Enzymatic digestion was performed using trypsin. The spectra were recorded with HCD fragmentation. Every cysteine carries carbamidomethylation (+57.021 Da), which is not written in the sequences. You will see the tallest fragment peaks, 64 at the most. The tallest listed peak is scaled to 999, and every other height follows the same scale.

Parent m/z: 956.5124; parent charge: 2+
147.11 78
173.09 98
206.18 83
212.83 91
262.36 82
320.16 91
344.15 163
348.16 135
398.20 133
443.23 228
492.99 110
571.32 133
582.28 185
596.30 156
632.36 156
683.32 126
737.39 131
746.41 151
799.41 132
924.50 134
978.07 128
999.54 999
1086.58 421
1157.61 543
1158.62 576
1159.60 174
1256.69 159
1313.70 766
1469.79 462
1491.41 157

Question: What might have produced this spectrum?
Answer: ATGNVGVGVASPGVNLDVASK
How sure: 99%
Runners-up: none close

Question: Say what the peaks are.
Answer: 147.11: y1 | 173.09: b2 | 344.15: b4 | 443.23: b5 | 582.28: b7-NH3 | 596.30: PGVNLD internal | 632.36: y6 | 737.39: b9-H2O | 746.41: y7 | 999.54: y10 | 1086.58: y11 | 1157.61: y12 | 1158.62: y12 iso1 | 1256.69: y13 | 1313.70: y14 | 1469.79: y16

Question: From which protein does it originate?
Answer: Cell wall surface anchor family protein (Bd2439, Q6MKF5, Bdellovibrio bacteriovorus), residues 602 to 622.

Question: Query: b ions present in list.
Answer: b2, b4 and b5.